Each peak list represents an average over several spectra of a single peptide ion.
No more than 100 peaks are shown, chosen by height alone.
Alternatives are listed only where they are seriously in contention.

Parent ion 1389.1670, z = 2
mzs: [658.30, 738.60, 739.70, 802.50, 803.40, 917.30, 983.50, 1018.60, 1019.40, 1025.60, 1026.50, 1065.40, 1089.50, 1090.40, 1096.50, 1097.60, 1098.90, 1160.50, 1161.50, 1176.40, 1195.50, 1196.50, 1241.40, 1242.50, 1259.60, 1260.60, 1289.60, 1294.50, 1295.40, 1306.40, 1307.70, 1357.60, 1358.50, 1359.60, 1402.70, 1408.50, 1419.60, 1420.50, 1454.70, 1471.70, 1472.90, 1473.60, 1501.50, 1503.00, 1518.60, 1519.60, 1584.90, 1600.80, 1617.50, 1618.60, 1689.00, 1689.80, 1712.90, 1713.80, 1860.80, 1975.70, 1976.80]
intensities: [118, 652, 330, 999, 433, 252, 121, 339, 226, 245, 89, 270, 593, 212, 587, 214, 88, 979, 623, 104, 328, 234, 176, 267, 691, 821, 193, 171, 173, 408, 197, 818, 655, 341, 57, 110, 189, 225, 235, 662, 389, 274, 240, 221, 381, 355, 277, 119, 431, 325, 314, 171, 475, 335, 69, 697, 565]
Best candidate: NM[Oxidation]ITGAAQM[Oxidation]DGAILVVAATDGPM[Oxidation]PQTR, probability 90%
Elemental formula: C114H193N33O41S3
Explained intensity: 49%
Bonds covered: 10 of 26
Residues whose order the peaks leave open: N1-D10, G11-A12, G21-R27
Assignments: 658.30 b7-NH3, 802.50 y7, 917.30 y8, 1018.60 y9, 1019.40 y9 M+1, 1065.40 b10, 1089.50 y10, 1090.40 y10 M+1, 1160.50 y11, 1161.50 y11 M+1, 1176.40 b12-NH3, 1242.50 y12-NH3, 1259.60 y12, 1289.60 b13-NH3, 1306.40 b13, 1402.70 b14-NH3, 1419.60 b14, 1454.70 y14-NH3, 1471.70 y14, 1518.60 b15, 1519.60 b15 M+1, 1584.90 y15, 1600.80 b16-NH3, 1689.00 b17, 1689.80 b17 M+1, 1712.90 y17, 1713.80 y17 M+1, 1860.80 b19

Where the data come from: organism=Escherichia coli. Dissociation method: CID. MS2 resolution: low (0.5 m/z tolerance).